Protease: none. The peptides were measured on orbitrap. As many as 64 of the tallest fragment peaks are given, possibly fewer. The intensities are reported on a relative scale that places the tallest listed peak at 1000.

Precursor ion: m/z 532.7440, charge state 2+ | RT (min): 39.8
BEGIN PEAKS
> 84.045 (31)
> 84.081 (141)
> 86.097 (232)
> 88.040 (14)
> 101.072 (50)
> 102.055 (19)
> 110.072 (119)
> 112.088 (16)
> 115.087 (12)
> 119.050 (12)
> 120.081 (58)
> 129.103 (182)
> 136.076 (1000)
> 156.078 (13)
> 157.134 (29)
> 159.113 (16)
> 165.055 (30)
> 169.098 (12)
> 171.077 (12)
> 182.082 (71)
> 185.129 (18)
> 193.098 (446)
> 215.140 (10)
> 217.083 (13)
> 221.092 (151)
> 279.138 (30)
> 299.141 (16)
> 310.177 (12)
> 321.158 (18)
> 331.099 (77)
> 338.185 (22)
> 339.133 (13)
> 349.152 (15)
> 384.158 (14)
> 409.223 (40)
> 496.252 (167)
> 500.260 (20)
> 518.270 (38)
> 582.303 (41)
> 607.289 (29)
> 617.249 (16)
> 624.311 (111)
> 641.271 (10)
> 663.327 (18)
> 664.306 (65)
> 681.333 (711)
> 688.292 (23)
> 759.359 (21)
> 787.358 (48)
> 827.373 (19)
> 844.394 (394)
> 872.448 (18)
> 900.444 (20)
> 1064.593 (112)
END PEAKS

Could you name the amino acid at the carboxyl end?
Y = tyrosine.

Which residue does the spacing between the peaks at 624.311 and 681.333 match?
It works out to 57.022, which fits glycine (G) (residue mass 57.021).

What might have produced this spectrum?
GYYGQSARY (confidence 0.99)

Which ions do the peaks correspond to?
84.045 imm Q-17
101.072 imm Q
112.088 imm R-17
136.076 imm Y
182.082 y1
193.098 a2
221.092 b2
321.158 y2-17
338.185 y2
349.152 int. YGQ
384.158 b3
409.223 y3
496.252 y4
607.289 y5-17
624.311 y5
663.327 y6-18
664.306 y6-17
681.333 y6
827.373 y7-17
844.394 y7

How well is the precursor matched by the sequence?
The calculated m/z comes out at 532.7434, for an error of +1.1 ppm.